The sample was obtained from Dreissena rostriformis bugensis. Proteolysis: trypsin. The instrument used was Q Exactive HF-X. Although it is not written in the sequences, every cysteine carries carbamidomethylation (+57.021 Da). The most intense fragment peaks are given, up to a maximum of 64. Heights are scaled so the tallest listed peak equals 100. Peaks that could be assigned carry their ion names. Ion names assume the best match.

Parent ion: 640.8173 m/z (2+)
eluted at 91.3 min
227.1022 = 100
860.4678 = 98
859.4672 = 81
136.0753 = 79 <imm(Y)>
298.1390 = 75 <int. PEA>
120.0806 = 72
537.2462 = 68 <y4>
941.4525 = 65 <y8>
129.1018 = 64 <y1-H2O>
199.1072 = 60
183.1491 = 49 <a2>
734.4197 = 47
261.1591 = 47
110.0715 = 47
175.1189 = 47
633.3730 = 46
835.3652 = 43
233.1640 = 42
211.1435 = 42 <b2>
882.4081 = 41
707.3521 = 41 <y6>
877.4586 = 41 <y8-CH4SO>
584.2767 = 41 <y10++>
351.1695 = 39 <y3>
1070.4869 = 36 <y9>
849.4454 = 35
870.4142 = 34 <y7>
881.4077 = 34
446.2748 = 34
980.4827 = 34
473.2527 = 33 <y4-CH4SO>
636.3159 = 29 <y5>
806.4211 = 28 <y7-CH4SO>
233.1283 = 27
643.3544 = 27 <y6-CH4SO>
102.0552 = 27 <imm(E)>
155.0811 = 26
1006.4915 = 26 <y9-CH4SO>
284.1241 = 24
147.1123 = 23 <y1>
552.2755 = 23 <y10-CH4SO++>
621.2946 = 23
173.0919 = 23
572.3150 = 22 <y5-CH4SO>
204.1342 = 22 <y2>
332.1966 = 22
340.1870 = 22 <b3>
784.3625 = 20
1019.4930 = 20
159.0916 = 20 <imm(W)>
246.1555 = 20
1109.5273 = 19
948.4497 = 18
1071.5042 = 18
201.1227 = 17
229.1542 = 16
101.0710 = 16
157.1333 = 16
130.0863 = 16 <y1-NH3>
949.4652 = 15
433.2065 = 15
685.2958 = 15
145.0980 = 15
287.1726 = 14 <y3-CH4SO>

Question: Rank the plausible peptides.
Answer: LPEAYAVWM[+15.9949]GK (0.99)

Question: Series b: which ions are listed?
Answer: b2 and b3.

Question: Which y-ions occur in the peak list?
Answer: y1, y2, y3, y4, y5, y6, y7, y8, y9 and y10.